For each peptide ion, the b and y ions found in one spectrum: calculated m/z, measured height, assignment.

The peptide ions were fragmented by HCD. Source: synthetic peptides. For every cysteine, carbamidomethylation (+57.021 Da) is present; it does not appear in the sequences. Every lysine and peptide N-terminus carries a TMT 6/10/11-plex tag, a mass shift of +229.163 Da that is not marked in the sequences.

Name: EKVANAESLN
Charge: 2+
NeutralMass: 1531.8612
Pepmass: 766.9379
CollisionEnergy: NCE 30
productMz: [133.061, 246.145, 333.177, 359.213, 500.813, 536.332, 600.853, 644.369, 700.911, 716.471, 815.539, 886.576, 1000.619, 1071.656, 1174.663, 1200.699, 1287.731]
h: [11, 7, 3, 4, 17, 17, 69, 100, 59, 4, 3, 6, 5, 4, 2, 8, 5]
assignment: ["y1", "y2", "y3", "b1", "b5++", "b6++", "b7++", "b8++", "b9++", "b2", "b3", "b4", "b5", "b6", "y9", "b7", "b8"]

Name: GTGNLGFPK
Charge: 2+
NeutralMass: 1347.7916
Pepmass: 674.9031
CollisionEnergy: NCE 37
productMz: [287.192, 376.276, 388.239, 445.261, 473.328, 559.304, 620.397, 672.388, 677.418, 729.409, 790.502, 876.478, 904.545, 961.567, 1062.615]
h: [9, 17, 8, 7, 100, 27, 9, 16, 21, 30, 5, 29, 2, 3, 2]
assignment: ["b1", "y1", "b2", "b3", "y2", "b4", "y3", "b5", "y4", "b6", "y5", "b7", "y6", "y7", "y8"]

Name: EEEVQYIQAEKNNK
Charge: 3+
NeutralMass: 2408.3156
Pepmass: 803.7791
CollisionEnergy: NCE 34
productMz: [359.213, 376.276, 481.313, 488.255, 490.319, 545.835, 581.353, 604.362, 617.298, 645.383, 701.925, 716.366, 783.456, 844.425, 847.486, 897.020, 903.488, 960.509, 961.620, 1007.488, 1017.531, 1026.062, 1120.572, 1161.699, 1248.631, 1289.758, 1319.668, 1402.842, 1448.711]
h: [58, 42, 71, 48, 32, 29, 46, 51, 100, 41, 30, 62, 34, 100, 28, 24, 17, 10, 20, 48, 15, 17, 27, 20, 8, 16, 4, 4, 6]
assignment: ["b1", "y1", "y4++", "b2", "y2", "y5++", "y6++", "y3", "b3", "y7++", "y8++", "b4", "y9++", "b5", "y10++", "y11++", "b11++", "b12++", "y4", "b6", "b13++", "y13++", "b7", "y6", "b8", "y7", "b9", "y8", "b10"]

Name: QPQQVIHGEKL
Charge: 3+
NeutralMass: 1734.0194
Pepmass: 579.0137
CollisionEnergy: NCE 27
productMz: [358.229, 406.745, 463.287, 489.360, 512.821, 530.809, 559.319, 576.851, 583.340, 618.402, 623.841, 675.424, 689.406, 711.399, 810.467, 812.483, 923.551, 925.567]
h: [20, 98, 24, 12, 7, 84, 16, 3, 16, 14, 16, 100, 27, 32, 42, 71, 45, 20]
assignment: ["b1", "y5++", "y6++", "y2", "y7++", "b7++", "b8++", "y8++", "b3", "y3", "b9++", "y4", "y10++", "b4", "b5", "y5", "b6", "y6"]

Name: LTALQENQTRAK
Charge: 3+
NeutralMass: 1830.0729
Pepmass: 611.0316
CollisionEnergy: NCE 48
productMz: [302.211, 343.254, 352.734, 376.276, 416.764, 444.302, 447.313, 473.785, 515.339, 603.414, 628.423, 658.878, 704.462, 744.920, 756.482, 832.520, 885.524, 946.563, 999.567, 1075.606, 1203.664, 1316.748]
h: [2, 54, 3, 52, 1, 67, 52, 9, 100, 2, 39, 2, 4, 2, 14, 2, 5, 3, 2, 4, 4, 3]
assignment: ["y3++", "b1", "y4++", "y1", "y5++", "b2", "y2", "y6++", "b3", "y3", "b4", "y9++", "y4", "y11++", "b5", "y5", "b6", "y6", "b7", "y7", "y8", "y9"]

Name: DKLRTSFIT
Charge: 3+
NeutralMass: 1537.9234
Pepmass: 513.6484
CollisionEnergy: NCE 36
productMz: [120.066, 233.150, 345.197, 351.731, 408.273, 486.324, 580.364, 597.874, 653.898, 710.440, 837.483, 1306.788]
h: [31, 5, 13, 8, 10, 7, 41, 20, 100, 16, 4, 4]
assignment: ["y1", "y2", "b1", "b2++", "b3++", "b4++", "b6++", "y8++", "b7++", "b8++", "y7", "b7"]

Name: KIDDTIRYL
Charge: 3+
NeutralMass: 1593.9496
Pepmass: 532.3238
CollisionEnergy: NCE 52
productMz: [132.102, 294.218, 295.165, 350.760, 408.273, 451.266, 465.787, 516.310, 564.350, 572.853, 587.428, 665.398, 780.425, 895.452, 930.566, 1008.536]
h: [6, 20, 11, 7, 43, 11, 100, 10, 5, 1, 3, 17, 8, 3, 4, 2]
assignment: ["y1", "b1++", "y2", "b2++", "b3++", "y3", "b4++", "b5++", "y4", "b6++", "b1", "y5", "y6", "y7", "b4", "y8"]

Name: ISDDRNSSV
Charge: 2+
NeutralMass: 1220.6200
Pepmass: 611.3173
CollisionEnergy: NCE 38
productMz: [118.086, 205.118, 292.150, 343.254, 406.193, 408.724, 430.286, 465.746, 509.262, 545.313, 552.778, 562.294, 660.340, 677.321, 792.348, 816.441, 879.380]
h: [3, 9, 1, 18, 1, 17, 6, 7, 5, 56, 13, 100, 27, 55, 2, 1, 19]
assignment: ["y1", "y2", "y3", "b1", "y4", "b5++", "b2", "b6++", "b7++", "b3", "b8++", "y5", "b4", "y6", "y7", "b5", "y8"]

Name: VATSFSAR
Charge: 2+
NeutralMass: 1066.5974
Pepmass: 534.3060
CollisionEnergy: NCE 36
productMz: [175.119, 246.156, 329.239, 400.276, 480.257, 501.323, 567.289, 588.355, 668.336, 735.424, 739.373, 822.456, 893.493]
h: [100, 10, 54, 26, 7, 41, 11, 63, 20, 35, 81, 43, 24]
assignment: ["y1", "y2", "b1", "b2", "y4", "b3", "y5", "b4", "y6", "b5", "y7", "b6", "b7"]

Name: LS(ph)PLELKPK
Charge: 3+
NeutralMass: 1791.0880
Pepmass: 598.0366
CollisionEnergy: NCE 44
productMz: [343.254, 376.276, 415.797, 472.339, 473.328, 510.253, 536.860, 593.402, 641.929, 830.586, 943.670, 1072.713]
h: [31, 22, 5, 14, 100, 1, 5, 2, 13, 3, 3, 1]
assignment: ["b1", "y1", "y3++", "y4++", "y2", "b2", "y5++", "y6++", "y7++", "y3", "y4", "y5"]